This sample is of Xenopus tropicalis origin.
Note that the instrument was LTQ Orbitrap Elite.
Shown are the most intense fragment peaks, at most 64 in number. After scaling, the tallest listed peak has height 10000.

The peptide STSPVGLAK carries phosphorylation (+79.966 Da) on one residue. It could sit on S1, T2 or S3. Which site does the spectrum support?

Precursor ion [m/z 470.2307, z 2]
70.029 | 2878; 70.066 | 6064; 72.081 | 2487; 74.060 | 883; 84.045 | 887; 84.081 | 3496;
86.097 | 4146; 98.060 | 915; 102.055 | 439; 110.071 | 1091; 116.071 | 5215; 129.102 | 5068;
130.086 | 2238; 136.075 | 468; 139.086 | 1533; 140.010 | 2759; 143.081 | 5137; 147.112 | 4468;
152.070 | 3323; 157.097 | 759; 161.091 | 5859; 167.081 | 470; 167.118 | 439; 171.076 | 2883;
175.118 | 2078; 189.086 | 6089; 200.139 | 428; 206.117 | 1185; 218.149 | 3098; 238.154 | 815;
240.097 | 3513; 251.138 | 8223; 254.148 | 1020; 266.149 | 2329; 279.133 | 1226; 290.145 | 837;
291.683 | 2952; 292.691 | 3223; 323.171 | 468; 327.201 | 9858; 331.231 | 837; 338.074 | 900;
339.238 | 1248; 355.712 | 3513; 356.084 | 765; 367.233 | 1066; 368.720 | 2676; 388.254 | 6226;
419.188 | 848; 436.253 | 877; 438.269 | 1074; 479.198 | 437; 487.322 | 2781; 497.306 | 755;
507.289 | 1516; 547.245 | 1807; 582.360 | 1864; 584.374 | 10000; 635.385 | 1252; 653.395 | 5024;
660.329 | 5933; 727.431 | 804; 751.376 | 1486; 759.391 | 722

The ions b2 at 189.086 and y7 at 751.376 fit S3 and not T2. On the basis of b2 at 189.086 and y7 at 751.376, the site that fits is S3, not S1. Site assignment: S3 (STS(ph)PVGLAK).

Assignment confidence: high, 99%
Annotated peaks:
147.112 → y1 +K
218.149 → y2 +A
331.231 → y3 +L
388.254 → y4 +G
487.322 → y5 +V
584.374 → y6 +P
292.691 → y6(2+)
751.376 → y7 +S(ph)
189.086 → b2 +ST
356.084 → b3 +S(ph)
129.102 → y1-18
130.086 → y1-17
200.139 → y2-18
653.395 → y7-98
327.201 → y7-98(2+)
171.076 → b2-18
338.074 → b3-18
161.091 → a2
157.097 → internal VG
254.148 → internal PVG
367.233 → internal PVGL
438.269 → internal PVGLA
70.066 → imm(P)
72.081 → imm(V)
74.060 → imm(T)
84.081 → imm(K-17)
86.097 → imm(L/I)